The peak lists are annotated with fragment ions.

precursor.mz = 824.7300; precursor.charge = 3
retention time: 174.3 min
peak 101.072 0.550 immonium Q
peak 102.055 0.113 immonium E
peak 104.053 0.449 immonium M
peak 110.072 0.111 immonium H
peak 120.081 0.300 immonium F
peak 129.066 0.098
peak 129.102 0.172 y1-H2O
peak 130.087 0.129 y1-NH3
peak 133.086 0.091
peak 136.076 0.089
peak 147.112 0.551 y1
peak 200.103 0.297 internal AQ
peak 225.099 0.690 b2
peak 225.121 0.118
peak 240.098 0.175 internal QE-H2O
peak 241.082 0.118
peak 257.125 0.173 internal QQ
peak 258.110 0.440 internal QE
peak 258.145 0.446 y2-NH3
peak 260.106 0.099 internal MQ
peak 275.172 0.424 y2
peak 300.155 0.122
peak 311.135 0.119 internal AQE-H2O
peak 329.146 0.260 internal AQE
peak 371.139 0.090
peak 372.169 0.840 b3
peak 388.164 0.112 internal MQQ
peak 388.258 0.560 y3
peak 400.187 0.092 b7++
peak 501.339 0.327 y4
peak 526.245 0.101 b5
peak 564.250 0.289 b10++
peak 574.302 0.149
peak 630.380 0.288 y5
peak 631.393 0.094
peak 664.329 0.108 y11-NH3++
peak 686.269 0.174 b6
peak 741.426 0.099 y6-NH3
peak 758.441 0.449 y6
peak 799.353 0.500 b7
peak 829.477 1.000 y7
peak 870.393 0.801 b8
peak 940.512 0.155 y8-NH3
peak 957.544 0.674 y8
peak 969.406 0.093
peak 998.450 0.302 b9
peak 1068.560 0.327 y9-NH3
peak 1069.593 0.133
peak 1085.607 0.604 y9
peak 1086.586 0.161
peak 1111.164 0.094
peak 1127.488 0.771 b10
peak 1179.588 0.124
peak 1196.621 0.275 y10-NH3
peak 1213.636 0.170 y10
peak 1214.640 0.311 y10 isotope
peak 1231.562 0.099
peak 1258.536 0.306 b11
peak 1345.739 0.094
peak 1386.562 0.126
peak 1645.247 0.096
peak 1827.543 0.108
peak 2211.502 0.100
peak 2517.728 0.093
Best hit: SHFPGC(cam)LAQEMQQQAQELLQK at M+1 40%; else SHFPGC(cam)LAQEMQ(deam)QQAQELLQK 30%; else SHFPGC(cam)LAQEMQQ(deam)QAQELLQK 15%
From protein: Gem-associated protein 5 (GEMIN5, Q8TEQ6)
Protein positions: 1472-1492
Protein's organism: Homo sapiens
Observed mass: 2471.168 Da (M+1 peak)

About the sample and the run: This sample is of Homo sapiens origin. Conditions of this sample: strain: MCF7; material: cell line. Digest: trypsin. Fragmentation: HCD.